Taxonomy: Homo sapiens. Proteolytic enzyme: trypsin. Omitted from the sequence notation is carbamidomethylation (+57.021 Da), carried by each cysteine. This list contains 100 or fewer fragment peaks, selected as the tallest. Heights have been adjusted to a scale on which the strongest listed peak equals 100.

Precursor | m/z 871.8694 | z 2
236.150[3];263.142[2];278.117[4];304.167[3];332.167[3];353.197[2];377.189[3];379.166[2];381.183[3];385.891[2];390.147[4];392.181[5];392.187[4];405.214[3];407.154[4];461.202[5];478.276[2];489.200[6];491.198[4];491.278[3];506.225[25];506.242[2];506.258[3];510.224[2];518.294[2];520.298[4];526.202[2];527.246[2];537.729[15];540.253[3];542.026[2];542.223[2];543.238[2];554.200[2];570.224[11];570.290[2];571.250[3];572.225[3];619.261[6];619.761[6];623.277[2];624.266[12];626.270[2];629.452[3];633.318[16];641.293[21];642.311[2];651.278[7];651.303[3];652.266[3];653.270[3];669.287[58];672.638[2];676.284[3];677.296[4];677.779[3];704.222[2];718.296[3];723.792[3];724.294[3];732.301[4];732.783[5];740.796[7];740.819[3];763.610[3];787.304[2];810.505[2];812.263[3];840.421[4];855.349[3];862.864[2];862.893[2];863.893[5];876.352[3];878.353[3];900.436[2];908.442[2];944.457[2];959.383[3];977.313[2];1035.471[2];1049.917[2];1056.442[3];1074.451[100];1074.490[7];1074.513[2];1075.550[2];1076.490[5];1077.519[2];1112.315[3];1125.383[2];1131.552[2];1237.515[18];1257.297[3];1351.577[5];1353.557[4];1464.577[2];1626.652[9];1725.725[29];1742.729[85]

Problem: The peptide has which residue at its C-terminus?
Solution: Arginine, R.

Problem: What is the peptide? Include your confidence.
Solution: VYENYPTY[+79.9663]DLTER, probability 99%

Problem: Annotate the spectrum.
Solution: 263.14 (b2) | 392.18 (b3) | 405.21 (y3) | 407.15 (int(YEN)) | 489.20 (y7^2+) | 506.23 (b4) | 518.29 (y4) | 537.73 (y8^2+) | 570.22 (int(YENY)) | 619.26 (y9^2+) | 619.76 (y9^2+ M+1) | 633.32 (y5) | 641.29 (a5) | 651.28 (b5-18) | 652.27 (b5-17) | 669.29 (b5) | 676.28 (y10^2+) | 740.80 (y11^2+) | 862.86 (parent-18^2+) | 876.35 (y6) | 959.38 (y7-18) | 1056.44 (y8-18) | 1074.45 (y8) | 1237.52 (y9) | 1626.65 (y12-17) | 1742.73 (parent)

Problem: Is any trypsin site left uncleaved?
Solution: Zero.

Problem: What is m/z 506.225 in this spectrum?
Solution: For m/z 506.225, the assignment is b4: the first 4 residues (VYEN), charge 1+.